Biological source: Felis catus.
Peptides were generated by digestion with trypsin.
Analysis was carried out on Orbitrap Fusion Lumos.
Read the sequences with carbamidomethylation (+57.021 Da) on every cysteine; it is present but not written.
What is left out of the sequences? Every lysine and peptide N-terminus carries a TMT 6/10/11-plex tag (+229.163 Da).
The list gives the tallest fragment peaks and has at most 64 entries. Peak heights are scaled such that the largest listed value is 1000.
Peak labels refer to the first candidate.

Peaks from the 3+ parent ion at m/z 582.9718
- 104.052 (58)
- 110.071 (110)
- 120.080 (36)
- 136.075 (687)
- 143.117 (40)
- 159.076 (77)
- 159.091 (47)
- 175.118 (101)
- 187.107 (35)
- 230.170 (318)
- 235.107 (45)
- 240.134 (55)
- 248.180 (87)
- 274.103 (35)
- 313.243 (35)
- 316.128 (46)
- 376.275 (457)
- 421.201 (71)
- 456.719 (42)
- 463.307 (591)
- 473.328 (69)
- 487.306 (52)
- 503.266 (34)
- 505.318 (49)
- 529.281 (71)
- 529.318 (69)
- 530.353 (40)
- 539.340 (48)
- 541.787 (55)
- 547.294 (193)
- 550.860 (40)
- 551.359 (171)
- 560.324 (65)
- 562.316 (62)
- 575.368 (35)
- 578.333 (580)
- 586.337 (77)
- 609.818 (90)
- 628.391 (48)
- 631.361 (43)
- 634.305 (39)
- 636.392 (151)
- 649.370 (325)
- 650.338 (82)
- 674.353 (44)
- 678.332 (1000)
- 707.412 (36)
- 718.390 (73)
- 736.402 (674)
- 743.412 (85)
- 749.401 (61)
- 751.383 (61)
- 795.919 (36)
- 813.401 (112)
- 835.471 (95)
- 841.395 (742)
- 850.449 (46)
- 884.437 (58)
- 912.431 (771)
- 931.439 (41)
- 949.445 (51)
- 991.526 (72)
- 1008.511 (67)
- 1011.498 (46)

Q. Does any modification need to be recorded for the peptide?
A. No.

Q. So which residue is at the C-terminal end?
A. It is lysine (K).

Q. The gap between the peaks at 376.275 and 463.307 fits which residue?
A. The gap amounts to 87.032; the matching residue is serine (S) at residue mass 87.032.

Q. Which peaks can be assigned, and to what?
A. 376.28 = y1 +K; 463.31 = y2 +S; 578.33 = y3 +D; 649.37 = y4 +A; 736.40 = y5 +S; 835.47 = y6 +V; 547.29 = b3 +DTT; 678.33 = b4 +M; 841.40 = b5 +Y; 912.43 = b6 +A; 1011.50 = b7 +V; 560.32 = y3-H2O; 631.36 = y4-H2O; 718.39 = y5-H2O; 529.28 = b3-H2O; 650.34 = a4; 813.40 = a5; 884.44 = a6; 159.08 = internal-SA; 187.11 = internal-VS; 235.11 = internal-YA; 274.10 = internal-SAD; 104.05 = imm(M); 136.08 = imm(Y); 230.17 = cleaved tag

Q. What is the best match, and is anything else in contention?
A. DTTMYAVSADSK
Conf.: 0.99

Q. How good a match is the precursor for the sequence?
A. Error +1.4 ppm vs. calculated m/z 582.9710.

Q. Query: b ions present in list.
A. b3, b4, b5, b6 and b7.